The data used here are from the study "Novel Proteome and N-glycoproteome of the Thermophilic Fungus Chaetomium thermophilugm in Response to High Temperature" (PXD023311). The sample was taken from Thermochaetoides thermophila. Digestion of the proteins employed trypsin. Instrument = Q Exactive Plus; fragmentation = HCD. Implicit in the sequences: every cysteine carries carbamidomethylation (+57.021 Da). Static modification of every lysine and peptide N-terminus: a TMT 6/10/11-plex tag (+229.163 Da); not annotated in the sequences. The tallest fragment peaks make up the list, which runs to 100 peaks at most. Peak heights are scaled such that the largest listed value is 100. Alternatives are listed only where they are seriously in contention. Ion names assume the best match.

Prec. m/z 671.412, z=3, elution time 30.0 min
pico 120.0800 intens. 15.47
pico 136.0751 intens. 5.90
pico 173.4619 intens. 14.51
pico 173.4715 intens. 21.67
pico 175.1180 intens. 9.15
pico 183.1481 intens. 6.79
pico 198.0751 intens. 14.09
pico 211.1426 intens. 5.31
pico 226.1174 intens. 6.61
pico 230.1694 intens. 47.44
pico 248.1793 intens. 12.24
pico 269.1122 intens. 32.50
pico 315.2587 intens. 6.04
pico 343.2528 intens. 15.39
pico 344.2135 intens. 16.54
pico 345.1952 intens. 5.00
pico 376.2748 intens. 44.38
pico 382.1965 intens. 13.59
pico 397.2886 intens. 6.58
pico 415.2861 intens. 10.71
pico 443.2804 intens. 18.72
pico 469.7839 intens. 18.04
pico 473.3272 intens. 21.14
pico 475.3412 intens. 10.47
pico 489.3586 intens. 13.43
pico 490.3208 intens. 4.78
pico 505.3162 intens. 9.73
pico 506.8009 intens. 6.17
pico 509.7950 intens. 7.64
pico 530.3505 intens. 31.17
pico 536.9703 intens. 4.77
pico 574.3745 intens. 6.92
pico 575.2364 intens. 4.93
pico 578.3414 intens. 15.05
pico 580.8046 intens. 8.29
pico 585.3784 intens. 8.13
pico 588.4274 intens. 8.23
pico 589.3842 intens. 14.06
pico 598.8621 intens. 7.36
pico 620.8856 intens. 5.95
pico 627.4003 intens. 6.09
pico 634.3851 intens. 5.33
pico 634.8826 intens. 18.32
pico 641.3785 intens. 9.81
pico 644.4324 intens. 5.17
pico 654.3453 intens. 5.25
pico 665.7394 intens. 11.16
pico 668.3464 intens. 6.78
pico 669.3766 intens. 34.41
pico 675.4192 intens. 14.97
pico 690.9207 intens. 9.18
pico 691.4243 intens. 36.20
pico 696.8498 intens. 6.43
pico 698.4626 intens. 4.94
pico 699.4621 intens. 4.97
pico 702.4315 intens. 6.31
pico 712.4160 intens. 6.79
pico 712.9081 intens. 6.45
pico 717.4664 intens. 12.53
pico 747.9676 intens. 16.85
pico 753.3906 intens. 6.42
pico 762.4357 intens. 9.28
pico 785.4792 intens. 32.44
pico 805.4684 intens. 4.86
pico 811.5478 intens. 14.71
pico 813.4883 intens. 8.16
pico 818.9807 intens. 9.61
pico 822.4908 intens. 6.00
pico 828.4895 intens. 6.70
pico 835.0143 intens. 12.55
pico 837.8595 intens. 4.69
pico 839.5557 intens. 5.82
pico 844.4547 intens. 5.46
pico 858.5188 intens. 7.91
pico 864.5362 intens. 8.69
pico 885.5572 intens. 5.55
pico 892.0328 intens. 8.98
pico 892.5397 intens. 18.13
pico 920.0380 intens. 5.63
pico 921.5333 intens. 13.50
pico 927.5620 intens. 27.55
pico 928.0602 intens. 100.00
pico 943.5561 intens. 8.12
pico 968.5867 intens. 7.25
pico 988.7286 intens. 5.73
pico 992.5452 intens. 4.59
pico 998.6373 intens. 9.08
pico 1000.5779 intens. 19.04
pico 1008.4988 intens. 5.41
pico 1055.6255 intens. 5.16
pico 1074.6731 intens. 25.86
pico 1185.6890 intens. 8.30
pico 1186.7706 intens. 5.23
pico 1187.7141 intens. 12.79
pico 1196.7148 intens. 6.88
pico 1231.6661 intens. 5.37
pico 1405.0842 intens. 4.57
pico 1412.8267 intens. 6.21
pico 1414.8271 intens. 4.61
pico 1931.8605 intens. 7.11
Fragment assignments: 376.2748 [y1 +K]; 489.3586 [y2 +I]; 588.4274 [y3 +V]; 717.4664 [y4 +E]; 864.5362 [y5 +F]; 1074.6731 [y7 +PL]; 785.4792 [y11^2+]; 835.0143 [y12^2+ +V]; 344.2135 [b1 +N]; 443.2804 [b2 +V]; 669.3766 [b4 +PE]; 469.7839 [b6^2+ +IR]; 712.9081 [b10^2+]; 762.4357 [b11^2+ +V]; 818.9807 [b12^2+ +I]; 699.4621 [y4-18]; 921.5333 [b6-17]; 509.7950 [b7-17^2+]; 415.2861 [a2]; 641.3785 [a4]; 665.7394 [precursor-17^3+]; 120.0800 [F immonium]; 230.1694 [whole tag]
Possible identities:
#1 NVPEIRPLFEVIK	almost certain, 99%
PTMs: only the fixed ones | Elemental formula: C89[13C]8H160N20[15N]2O23 | Calculated monoisotopic mass: 2011.2236 Da | Share of listed intensity explained: 32% | Cleavages seen: 9 of 12 | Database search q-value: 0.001 | Protein's organism: Chaetomium thermophilum | Neutral mass: 2011.214 Da
Probable second peptide in the scan: IGQVIVESLR, charge 2, m/z 671.92; its peaks: 175.1180 [y1]; 627.4003 [b4]; 839.5557 [b6]; 943.5561 [y8]; 1000.5779 [y9]; 1055.6255 [b8]